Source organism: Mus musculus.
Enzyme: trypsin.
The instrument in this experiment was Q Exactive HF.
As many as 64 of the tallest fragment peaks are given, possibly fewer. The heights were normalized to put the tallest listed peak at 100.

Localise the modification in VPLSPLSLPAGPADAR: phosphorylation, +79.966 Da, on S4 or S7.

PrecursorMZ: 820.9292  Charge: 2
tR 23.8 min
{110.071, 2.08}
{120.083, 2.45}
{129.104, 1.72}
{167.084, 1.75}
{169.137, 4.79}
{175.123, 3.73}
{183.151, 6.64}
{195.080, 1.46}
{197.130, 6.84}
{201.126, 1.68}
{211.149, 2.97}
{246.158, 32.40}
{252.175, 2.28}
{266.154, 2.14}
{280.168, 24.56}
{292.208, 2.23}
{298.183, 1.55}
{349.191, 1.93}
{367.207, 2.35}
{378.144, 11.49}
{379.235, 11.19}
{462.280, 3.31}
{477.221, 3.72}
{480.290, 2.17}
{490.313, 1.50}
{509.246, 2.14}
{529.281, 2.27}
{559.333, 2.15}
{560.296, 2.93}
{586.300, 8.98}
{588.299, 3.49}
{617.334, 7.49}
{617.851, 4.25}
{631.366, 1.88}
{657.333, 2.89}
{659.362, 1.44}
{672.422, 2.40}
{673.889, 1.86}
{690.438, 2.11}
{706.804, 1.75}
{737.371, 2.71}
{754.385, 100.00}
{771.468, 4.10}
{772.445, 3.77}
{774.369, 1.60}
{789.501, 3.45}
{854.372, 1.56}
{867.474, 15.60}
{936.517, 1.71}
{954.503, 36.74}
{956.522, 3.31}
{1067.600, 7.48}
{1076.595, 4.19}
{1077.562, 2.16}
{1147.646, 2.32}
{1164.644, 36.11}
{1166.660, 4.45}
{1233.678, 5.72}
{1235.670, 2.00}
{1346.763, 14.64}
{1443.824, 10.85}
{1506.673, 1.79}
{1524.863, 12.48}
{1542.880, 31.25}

The position is S4, as in VPLS[+79.9663]PLSLPAGPADAR. There is a fit between y10 at 954.503, y11 at 1067.600 and y12 at 1164.644 and S4, and none between y10 at 954.503, y11 at 1067.600 and y12 at 1164.644 and S7.

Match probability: 0.99
Labelled peaks: 169.137 [a2] | 175.123 [y1] | 197.130 [b2] | 201.126 [int LS] | 246.158 [y2] | 292.208 [b3-H2O] | 378.144 [int PLS[+79.9663]] | 379.235 [b4-H3PO4] | 477.221 [b4] | 529.281 [y5] | 586.300 [y6] | 617.334 [y13-H3PO4^2] | 657.333 [y7] | 673.889 [y14-H3PO4^2] | 737.371 [y8-NH3] | 754.385 [y8] | 774.369 [b7] | 789.501 [b8-H3PO4] | 867.474 [y9] | 954.503 [y10] | 1067.600 [y11] | 1164.644 [y12] | 1233.678 [y13-H3PO4] | 1346.763 [y14-H3PO4] | 1443.824 [y15-H3PO4]